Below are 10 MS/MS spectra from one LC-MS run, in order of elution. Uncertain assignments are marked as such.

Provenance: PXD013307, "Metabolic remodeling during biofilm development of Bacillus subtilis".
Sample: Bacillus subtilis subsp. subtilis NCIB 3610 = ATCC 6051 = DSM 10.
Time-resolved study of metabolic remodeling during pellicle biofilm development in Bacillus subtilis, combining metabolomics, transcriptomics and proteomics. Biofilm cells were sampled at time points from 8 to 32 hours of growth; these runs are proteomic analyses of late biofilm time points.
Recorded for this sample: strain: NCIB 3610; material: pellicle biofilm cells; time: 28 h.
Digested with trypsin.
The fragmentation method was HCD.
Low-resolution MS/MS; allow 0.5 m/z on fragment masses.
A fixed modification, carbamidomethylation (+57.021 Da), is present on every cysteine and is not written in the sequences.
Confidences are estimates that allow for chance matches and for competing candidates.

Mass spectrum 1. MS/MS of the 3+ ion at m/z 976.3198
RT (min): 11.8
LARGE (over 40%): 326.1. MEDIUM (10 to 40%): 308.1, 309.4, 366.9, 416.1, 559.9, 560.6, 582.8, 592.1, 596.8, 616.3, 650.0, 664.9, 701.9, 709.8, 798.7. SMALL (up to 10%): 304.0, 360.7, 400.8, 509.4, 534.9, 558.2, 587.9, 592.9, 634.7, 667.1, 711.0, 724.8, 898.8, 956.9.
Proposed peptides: not identified

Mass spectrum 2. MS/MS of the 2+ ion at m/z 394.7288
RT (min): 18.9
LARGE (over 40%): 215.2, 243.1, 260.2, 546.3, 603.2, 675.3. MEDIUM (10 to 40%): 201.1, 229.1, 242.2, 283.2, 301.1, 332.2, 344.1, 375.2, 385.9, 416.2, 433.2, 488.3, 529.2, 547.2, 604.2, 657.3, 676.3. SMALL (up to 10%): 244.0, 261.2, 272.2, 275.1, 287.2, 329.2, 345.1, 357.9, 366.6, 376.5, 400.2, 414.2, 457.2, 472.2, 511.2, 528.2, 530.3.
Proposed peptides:
1. GKDIDLK	strong
PTMs: none; Monoisotopic mass: 787.4440 Da; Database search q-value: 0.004; Protein's organism: Bacillus subtilis
Annotation:
260.2 → y2
375.2 → y3
488.3 → y4
603.2 → y5
301.1 → b3
414.2 → b4
529.2 → b5
242.2 → y2-H2O
243.1 → y2-NH3
283.2 → b3-H2O
511.2 → b5-H2O
385.9 → precursor-H2O++
530.3 → b5 isotope
604.2 → y5 isotope

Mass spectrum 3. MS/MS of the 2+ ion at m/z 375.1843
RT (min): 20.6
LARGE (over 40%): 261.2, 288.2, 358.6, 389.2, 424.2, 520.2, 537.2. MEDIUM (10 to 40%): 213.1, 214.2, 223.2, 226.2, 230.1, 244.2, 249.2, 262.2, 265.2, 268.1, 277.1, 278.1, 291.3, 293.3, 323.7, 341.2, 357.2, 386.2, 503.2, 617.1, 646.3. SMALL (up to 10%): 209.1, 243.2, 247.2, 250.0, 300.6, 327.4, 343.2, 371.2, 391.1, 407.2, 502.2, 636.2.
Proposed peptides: no peptide assigned

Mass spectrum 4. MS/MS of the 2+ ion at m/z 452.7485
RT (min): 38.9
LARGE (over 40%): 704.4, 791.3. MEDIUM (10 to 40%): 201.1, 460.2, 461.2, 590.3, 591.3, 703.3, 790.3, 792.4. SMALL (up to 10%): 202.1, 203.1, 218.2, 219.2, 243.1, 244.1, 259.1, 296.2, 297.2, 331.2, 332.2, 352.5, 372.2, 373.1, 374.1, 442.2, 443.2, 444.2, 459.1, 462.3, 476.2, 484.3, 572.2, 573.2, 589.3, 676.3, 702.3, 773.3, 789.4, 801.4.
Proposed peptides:
1. (ac)-AAFQIANK	weak
2. TVLQADEK as its M+1 isotope	very weak
More than one peptide fits the precursor and some of the fragments.
Annotation (top candidate):
791.3 → y7
460.2 → b4
243.1 → y2-H2O
703.3 → y6-NH3
442.2 → b4-H2O
443.2 → b4-NH3
792.4 → y7 isotope

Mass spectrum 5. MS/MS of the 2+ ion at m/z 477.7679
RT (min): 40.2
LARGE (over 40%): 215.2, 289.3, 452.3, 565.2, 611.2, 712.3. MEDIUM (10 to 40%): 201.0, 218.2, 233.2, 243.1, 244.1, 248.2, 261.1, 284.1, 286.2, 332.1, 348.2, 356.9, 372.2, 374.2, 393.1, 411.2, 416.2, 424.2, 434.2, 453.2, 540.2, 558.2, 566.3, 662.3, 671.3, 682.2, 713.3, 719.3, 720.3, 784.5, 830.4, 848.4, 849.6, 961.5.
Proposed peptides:
1. ELFLYAAK	strong
PTMs: none; Monoisotopic mass: 953.5222 Da; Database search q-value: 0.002; Protein's organism: Bacillus subtilis
Annotation:
218.2 → y2
289.3 → y3
452.3 → y4
565.2 → y5
712.3 → y6
356.9 → y6++
243.1 → b2
201.0 → y2-NH3
434.2 → y4-H2O
372.2 → b3-H2O
719.3 → b6-H2O
215.2 → a2
453.2 → y4 isotope
566.3 → y5 isotope
713.3 → y6 isotope
720.3 → b6-H2O isotope

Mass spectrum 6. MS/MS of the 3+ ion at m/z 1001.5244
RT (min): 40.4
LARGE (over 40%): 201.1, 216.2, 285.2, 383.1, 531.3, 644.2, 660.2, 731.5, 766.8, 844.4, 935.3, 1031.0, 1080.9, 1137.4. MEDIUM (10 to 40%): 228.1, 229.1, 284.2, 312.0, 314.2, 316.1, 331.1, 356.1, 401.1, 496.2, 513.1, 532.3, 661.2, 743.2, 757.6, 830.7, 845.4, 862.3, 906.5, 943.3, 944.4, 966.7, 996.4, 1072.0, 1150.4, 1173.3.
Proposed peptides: no peptide assigned

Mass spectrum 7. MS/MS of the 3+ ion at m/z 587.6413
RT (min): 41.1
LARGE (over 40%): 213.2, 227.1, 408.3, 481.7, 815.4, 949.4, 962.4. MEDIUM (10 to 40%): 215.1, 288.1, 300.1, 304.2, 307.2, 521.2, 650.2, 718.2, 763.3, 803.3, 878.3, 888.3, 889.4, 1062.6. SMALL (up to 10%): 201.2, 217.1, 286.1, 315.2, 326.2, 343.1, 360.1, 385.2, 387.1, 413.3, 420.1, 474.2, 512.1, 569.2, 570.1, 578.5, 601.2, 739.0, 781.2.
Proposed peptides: no confident match

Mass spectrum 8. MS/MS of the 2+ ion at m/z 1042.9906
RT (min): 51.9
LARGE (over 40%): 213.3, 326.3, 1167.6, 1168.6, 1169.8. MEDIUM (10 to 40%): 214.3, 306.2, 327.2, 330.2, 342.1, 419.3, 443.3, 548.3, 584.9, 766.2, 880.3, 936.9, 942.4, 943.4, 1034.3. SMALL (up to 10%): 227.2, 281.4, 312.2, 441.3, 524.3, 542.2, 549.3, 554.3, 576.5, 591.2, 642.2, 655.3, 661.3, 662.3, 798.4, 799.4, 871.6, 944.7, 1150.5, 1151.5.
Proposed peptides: unassigned

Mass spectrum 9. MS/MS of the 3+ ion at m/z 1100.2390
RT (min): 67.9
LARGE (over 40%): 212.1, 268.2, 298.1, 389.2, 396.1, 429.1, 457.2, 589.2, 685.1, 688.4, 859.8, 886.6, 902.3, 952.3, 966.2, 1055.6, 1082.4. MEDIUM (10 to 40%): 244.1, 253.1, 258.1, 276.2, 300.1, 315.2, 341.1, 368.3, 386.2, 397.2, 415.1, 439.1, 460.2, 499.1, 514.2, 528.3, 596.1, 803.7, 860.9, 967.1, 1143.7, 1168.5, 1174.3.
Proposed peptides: no peptide assigned

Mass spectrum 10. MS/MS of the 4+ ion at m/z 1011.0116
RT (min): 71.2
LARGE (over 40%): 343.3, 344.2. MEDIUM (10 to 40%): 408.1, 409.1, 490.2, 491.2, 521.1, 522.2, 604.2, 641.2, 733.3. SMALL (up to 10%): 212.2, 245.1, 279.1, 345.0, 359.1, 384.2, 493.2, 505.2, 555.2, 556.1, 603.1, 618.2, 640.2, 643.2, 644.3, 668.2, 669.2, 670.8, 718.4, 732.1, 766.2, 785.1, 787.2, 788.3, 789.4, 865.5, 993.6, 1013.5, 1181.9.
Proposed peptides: unknown